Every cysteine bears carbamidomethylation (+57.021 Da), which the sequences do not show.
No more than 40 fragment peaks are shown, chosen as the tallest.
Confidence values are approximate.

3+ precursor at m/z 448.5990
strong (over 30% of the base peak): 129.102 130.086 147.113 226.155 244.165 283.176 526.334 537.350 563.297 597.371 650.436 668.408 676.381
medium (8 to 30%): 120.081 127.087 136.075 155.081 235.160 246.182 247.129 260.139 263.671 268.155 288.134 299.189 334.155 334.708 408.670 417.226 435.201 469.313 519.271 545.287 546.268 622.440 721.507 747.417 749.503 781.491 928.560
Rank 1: KTWFIAAGPKPK [99%]
Mods: none
Elemental formula: C66H102N16O14
Precursor mass error: -0.7 ppm
Cleavages seen: 8 of 11
Order not shown by the fragments: K1-W3, P9-K10
Marked peaks: 147.113 y1 | 244.165 y2 | 469.313 y4 | 235.160 y4^2+ | 526.334 y5 | 263.671 y5^2+ | 597.371 y6 | 299.189 y6^2+ | 668.408 y7 | 334.708 y7^2+ | 781.491 y8 | 928.560 y9 | 563.297 b4 | 676.381 b5 | 747.417 b6 | 129.102 y1-18 | 130.086 y1-17 | 226.155 y2-18 | 545.287 b4-18 | 546.268 b4-17 | 127.087 int(GP-28) | 155.081 int(GP) | 260.139 int(TW-28) | 283.176 int(GPK) | 288.134 int(TW) | 334.155 int(WF) | 435.201 int(TWF) | 120.081 F immonium

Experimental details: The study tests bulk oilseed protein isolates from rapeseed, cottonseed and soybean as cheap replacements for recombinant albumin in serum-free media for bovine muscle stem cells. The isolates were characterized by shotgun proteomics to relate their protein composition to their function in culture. The digest was prepared with trypsin. These are HCD spectra acquired on Orbitrap Exploris 480.